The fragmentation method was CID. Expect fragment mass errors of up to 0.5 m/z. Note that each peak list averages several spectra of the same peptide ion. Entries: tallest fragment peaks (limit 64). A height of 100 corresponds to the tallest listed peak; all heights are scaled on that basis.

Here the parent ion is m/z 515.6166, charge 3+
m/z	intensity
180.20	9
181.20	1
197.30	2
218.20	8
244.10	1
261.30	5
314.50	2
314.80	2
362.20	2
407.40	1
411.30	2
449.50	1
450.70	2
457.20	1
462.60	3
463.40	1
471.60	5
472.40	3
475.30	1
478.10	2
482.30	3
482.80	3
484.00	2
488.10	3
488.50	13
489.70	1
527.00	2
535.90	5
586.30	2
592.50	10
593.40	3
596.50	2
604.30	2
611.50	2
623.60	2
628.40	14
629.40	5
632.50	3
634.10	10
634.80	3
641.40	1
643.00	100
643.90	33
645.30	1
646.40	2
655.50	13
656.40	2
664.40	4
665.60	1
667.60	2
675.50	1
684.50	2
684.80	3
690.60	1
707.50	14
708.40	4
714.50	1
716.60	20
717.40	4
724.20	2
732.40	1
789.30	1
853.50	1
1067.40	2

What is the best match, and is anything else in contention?
1. LM[+15.9949]TLEQGKPLAEAK [secure, 99%]

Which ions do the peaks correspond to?
218.20 -> y2, 261.30 -> b2, 471.60 -> y9^2, 478.10 -> y13^3, 527.00 -> y10-18^2, 535.90 -> y10^2, 586.30 -> b5-18, 592.50 -> y11^2, 628.40 -> y6, 629.40 -> y6 13C, 634.10 -> y12-18^2, 643.00 -> y12^2, 655.50 -> b12-18^2, 664.40 -> b12^2, 707.50 -> y13-18^2, 716.60 -> y13^2

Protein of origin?
Succinate-semialdehyde dehydrogenase [NADP(+)] GabD (gabD, P25526), residues 93 to 106.